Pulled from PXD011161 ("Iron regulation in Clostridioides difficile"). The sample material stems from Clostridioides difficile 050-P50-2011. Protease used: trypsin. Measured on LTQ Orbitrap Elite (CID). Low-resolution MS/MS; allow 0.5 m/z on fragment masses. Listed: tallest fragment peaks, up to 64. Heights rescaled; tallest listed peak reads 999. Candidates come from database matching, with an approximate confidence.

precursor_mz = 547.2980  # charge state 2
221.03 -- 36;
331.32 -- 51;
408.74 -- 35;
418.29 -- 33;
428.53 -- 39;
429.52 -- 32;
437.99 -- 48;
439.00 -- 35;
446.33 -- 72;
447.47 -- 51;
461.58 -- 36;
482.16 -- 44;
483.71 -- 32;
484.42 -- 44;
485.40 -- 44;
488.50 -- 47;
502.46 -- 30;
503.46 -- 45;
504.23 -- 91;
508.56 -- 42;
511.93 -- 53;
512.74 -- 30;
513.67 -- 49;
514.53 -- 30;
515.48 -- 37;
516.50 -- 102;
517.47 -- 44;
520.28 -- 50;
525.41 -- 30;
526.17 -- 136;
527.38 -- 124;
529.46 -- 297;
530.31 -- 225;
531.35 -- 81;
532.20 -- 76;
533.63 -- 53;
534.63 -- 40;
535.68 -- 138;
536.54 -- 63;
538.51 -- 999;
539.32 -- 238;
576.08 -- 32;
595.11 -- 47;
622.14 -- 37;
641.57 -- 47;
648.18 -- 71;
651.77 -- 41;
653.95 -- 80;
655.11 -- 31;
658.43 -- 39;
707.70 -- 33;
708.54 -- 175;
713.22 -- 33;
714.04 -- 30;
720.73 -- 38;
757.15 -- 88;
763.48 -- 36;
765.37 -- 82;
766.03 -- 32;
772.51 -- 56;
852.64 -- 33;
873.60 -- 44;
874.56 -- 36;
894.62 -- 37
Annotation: y3 at 331.32 | y4 at 446.33 | y6 at 658.43 | y7 at 772.51 | y8 at 873.60 | b2 at 221.03 | b7 at 763.48 | b4-H2O at 418.29 | precursor-H2O²⁺ at 538.51
Ranking:
1. YGTNLVDLAK, very high
Mods: none | Molecular formula: C49H80N12O16 | Explained intensity: 28% | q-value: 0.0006 | Stretches of unproven order: Y1-G2, L5-V6, L8-K10